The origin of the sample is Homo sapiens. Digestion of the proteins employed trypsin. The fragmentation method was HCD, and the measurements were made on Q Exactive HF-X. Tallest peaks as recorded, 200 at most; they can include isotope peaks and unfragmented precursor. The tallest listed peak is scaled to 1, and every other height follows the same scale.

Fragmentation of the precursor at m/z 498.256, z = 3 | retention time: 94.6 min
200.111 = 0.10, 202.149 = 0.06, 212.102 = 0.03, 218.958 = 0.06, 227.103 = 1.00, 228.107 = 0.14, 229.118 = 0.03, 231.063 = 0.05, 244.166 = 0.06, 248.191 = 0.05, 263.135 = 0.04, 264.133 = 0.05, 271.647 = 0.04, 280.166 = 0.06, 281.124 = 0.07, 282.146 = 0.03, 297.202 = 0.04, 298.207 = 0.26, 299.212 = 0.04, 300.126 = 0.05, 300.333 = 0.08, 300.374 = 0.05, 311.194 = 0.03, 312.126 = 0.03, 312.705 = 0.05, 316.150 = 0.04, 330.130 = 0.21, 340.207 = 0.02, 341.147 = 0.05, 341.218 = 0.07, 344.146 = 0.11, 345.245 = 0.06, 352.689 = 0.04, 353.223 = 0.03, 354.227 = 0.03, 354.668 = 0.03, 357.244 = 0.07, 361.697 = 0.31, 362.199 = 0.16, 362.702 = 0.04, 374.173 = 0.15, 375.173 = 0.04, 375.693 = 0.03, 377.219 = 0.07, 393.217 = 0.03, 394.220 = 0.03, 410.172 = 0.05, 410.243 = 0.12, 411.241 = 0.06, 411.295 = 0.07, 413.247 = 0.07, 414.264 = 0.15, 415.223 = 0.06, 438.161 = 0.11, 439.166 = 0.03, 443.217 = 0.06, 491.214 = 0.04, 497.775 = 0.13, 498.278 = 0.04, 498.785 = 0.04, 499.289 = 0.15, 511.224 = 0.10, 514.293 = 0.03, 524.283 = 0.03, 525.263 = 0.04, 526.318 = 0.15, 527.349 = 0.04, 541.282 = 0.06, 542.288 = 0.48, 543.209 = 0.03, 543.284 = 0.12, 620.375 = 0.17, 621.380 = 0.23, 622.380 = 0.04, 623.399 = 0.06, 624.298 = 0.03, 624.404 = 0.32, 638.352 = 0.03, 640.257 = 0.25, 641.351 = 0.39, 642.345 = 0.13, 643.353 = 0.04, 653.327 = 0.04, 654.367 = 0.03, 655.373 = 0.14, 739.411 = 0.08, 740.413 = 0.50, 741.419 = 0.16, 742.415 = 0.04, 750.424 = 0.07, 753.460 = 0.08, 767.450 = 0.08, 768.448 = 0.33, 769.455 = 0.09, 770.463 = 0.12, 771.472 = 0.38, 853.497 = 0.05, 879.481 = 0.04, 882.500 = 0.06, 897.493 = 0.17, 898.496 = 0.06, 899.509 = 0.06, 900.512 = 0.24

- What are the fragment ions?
  298.207 y2 +FK[Label:2H(4)]
411.295 y3 +L
526.318 y4 +D
641.351 y5 +D
740.413 y6 +V
853.497 y7 +L
300.126 b2 +K[Label:2H(4)]S[Phospho]
511.224 b4 +PN
202.149 b2-H3PO4
413.247 b4-H3PO4
542.288 b5-H3PO4
271.647 b5-H3PO4^2
312.126 b5-NH3^2
655.373 b6-H3PO4
330.130 internal VDD
341.147 internal PNE
344.146 internal DDL
443.217 internal LVDD
491.214 internal DDLF
299.212 y2 isotope
741.419 y6 isotope

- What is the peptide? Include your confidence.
  K[Label:2H(4)]S[Phospho]PNELVDDLFK[Label:2H(4)] (99%)

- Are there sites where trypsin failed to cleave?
  Zero.

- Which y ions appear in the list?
  y2, y3, y4, y5, y6 and y7.

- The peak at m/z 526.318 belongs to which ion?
  That's y4 at m/z 526.318, in other words the last 4 residues (DLFK), charge 1+.